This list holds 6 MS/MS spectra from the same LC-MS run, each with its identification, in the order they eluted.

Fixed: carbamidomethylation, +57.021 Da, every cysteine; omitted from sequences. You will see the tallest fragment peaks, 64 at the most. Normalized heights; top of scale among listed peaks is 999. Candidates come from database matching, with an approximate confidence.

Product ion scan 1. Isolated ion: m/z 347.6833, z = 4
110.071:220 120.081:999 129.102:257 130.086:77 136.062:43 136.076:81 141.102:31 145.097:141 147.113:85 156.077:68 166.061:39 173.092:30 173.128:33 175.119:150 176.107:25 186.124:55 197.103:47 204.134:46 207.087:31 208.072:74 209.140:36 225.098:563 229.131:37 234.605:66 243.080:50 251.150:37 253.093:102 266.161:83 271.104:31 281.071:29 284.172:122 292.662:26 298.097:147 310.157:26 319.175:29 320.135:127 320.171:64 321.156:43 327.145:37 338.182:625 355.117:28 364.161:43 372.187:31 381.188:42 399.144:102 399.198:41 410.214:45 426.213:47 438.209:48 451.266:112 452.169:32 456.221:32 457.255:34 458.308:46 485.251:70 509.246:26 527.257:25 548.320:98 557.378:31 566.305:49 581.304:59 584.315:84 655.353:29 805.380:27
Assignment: SHLFFTAGKDHK
Assignment confidence: 99%
Ions assigned: 147.113 -> y1 | 284.172 -> y2 | 399.198 -> y3 | 584.315 -> y5 | 292.662 -> y5++ | 655.353 -> y6 | 225.098 -> b2 | 338.182 -> b3 | 485.251 -> b4 | 129.102 -> y1-H2O | 130.086 -> y1-NH3 | 266.161 -> y2-H2O | 381.188 -> y3-H2O | 566.305 -> y5-H2O | 319.175 -> y6-H2O++ | 207.087 -> b2-H2O | 320.171 -> b3-H2O | 197.103 -> a2 | 457.255 -> a4 | 145.097 -> internal-TA-CO | 173.092 -> internal-TA | 186.124 -> internal-GK | 251.150 -> internal-HL | 253.093 -> internal-DH | 372.187 -> internal-AGKD | 438.209 -> internal-GKDH | 110.071 -> imm H | 120.081 -> imm F

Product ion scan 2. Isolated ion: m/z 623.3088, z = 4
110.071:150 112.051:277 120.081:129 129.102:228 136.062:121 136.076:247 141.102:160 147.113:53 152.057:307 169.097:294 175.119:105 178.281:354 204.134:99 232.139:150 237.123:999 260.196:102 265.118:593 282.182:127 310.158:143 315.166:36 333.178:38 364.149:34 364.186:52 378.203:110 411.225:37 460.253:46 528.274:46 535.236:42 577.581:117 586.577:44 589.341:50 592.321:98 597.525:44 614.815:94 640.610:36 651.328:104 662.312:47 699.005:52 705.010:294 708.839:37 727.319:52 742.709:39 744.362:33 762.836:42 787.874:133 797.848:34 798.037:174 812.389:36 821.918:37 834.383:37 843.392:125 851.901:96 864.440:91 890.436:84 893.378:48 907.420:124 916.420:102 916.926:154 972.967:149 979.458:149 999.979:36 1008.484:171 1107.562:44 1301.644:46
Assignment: TYIPALEQSADGHKDTGASSKEGK
Assignment confidence: 99%
Ions assigned: 147.113 -> y1 | 204.134 -> y2 | 333.178 -> y3 | 864.440 -> y9 | 1107.562 -> y11 | 1301.644 -> y13 | 651.328 -> y13++ | 708.839 -> y14++ | 744.362 -> y15++ | 787.874 -> y16++ | 851.901 -> y17++ | 916.420 -> y18++ | 972.967 -> y19++ | 1008.484 -> y20++ | 705.010 -> y21+++ | 742.709 -> y22+++ | 265.118 -> b2 | 378.203 -> b3 | 129.102 -> y1-H2O | 315.166 -> y3-H2O | 843.392 -> y17-NH3++ | 907.420 -> y18-H2O++ | 999.979 -> y20-NH3++ | 237.123 -> a2 | 141.102 -> internal-PA-CO | 169.097 -> internal-PA | 282.182 -> internal-IPA | 411.225 -> internal-PALE | 110.071 -> imm H | 136.076 -> imm Y | 916.926 -> y18++ M+1

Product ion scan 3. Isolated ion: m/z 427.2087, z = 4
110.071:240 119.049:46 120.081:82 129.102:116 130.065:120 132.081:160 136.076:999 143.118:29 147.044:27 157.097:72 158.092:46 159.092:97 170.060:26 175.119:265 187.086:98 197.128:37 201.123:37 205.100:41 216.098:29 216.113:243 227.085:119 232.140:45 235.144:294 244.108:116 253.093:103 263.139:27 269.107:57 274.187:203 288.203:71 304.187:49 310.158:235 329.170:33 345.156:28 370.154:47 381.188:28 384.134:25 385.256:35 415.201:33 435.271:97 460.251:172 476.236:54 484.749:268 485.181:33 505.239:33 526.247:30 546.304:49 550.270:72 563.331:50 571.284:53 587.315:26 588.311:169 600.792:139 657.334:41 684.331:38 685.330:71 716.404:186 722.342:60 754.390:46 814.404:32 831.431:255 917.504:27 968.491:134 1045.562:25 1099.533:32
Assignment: YVGWTMHDKQGEVR
Assignment confidence: 99%
Ions assigned: 175.119 -> y1 | 274.187 -> y2 | 460.251 -> y4 | 588.311 -> y5 | 716.404 -> y6 | 831.431 -> y7 | 968.491 -> y8 | 484.749 -> y8++ | 1099.533 -> y9 | 550.270 -> y9++ | 600.792 -> y10++ | 722.342 -> y12++ | 263.139 -> b2 | 158.092 -> y1-NH3 | 571.284 -> y5-NH3 | 814.404 -> y7-NH3 | 476.236 -> y8-NH3++ | 235.144 -> a2 | 129.102 -> internal-VG-CO | 157.097 -> internal-VG | 216.113 -> internal-GW-CO | 244.108 -> internal-GW | 253.093 -> internal-HD | 269.107 -> internal-MH | 345.156 -> internal-GWT | 370.154 -> internal-TMH | 381.188 -> internal-HDK | 384.134 -> internal-MHD | 485.181 -> internal-TMHD | 110.071 -> imm H | 136.076 -> imm Y | 159.092 -> imm W

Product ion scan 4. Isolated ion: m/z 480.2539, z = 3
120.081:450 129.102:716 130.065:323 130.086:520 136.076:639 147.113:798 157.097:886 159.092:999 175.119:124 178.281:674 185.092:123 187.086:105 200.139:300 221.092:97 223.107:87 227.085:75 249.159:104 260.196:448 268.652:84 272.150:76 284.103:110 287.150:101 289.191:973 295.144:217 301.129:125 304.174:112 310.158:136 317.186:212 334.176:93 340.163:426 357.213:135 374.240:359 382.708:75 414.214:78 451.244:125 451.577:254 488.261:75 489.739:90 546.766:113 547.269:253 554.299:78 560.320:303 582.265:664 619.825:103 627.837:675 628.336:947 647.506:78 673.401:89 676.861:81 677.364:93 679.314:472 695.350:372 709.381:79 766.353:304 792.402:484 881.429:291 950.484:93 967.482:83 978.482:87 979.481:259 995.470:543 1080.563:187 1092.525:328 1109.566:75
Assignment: SPFRYDLWNLK
Assignment confidence: 99%
Ions assigned: 147.113 -> y1 | 260.196 -> y2 | 374.240 -> y3 | 560.320 -> y4 | 673.401 -> y5 | 554.299 -> y8++ | 627.837 -> y9++ | 451.244 -> y10+++ | 185.092 -> b2 | 488.261 -> b4 | 766.353 -> b6 | 129.102 -> y1-H2O | 130.086 -> y1-NH3 | 357.213 -> y3-NH3 | 272.150 -> y4-NH3++ | 157.097 -> a2 | 414.214 -> internal-LWN | 582.265 -> internal-FRYD | 679.314 -> internal-PFRYD | 792.402 -> internal-PFRYDL | 120.081 -> imm F | 136.076 -> imm Y | 159.092 -> imm W | 628.336 -> y9++ M+1

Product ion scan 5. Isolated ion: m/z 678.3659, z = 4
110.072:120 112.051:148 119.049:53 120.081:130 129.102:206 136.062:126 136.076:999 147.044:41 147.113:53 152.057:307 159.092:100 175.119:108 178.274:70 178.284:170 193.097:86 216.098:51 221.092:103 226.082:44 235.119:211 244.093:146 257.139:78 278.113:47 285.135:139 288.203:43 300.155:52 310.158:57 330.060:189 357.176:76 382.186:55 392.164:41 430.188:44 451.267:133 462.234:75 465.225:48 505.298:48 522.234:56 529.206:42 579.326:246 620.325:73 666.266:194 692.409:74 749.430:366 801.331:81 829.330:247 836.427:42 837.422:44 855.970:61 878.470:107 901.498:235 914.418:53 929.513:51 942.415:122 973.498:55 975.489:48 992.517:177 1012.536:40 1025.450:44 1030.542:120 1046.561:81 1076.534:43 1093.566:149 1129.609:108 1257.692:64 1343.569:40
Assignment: YGGELVPHFPAWVKVEPAIDTSGIK
Assignment confidence: 90%
Ions assigned: 147.113 -> y1 | 505.298 -> y5 | 620.325 -> y6 | 901.498 -> y9 | 1030.542 -> y10 | 1129.609 -> y11 | 1257.692 -> y12 | 855.970 -> y16++ | 929.513 -> y17++ | 1046.561 -> y19++ | 221.092 -> b2 | 278.113 -> b3 | 129.102 -> y1-H2O | 1012.536 -> y10-H2O | 193.097 -> a2 | 226.082 -> internal-GGE-H2O | 244.093 -> internal-GGE | 300.155 -> internal-GEL | 357.176 -> internal-GGEL | 382.186 -> internal-PHF | 110.072 -> imm H | 120.081 -> imm F | 136.076 -> imm Y | 159.092 -> imm W

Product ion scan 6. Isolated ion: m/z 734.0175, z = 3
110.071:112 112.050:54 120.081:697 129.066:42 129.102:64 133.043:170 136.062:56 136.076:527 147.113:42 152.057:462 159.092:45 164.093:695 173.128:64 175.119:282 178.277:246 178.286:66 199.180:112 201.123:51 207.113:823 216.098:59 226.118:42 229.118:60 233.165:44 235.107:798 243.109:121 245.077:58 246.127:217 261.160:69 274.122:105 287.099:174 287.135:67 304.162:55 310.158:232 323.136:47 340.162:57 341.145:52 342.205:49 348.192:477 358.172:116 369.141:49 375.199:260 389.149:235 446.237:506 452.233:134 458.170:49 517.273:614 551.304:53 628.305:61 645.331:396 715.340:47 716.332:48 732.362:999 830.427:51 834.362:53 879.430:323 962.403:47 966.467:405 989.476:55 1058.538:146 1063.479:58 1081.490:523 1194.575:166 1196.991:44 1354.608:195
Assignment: SFLIDNGVCLDSFSQAAAER
Assignment confidence: 99%
Ions assigned: 175.119 -> y1 | 304.162 -> y2 | 375.199 -> y3 | 446.237 -> y4 | 517.273 -> y5 | 645.331 -> y6 | 732.362 -> y7 | 879.430 -> y8 | 966.467 -> y9 | 1081.490 -> y10 | 1194.575 -> y11 | 1354.608 -> y12 | 235.107 -> b2 | 348.192 -> b3 | 287.135 -> y2-NH3 | 358.172 -> y3-NH3 | 628.305 -> y6-NH3 | 715.340 -> y7-NH3 | 1063.479 -> y10-H2O | 207.113 -> a2 | 201.123 -> internal-ID-CO | 216.098 -> internal-SQ | 229.118 -> internal-ID | 233.165 -> internal-FL-CO | 246.127 -> internal-CL-CO | 261.160 -> internal-FL | 274.122 -> internal-CL | 287.099 -> internal-DNG | 342.205 -> internal-LID | 389.149 -> internal-CLD | 120.081 -> imm F | 133.043 -> imm C(cam)

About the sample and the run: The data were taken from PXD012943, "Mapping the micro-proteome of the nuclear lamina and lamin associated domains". Origin (species): Mus musculus. Proximity labelling (BioID with BioSITe peptide enrichment) in mouse fibroblasts maps proteins at the nuclear lamina and lamin-associated domains (LADs). Cells expressing BirA-m6A-tracer with DD-Dam-LMNB1 were grown with or without shield-1 ligand, and compared with LAP2β-BioID and BirA-m6A-tracer-only controls. The digest was prepared with trypsin. The mass spectrometer used was LTQ Orbitrap, with HCD as the fragmentation method.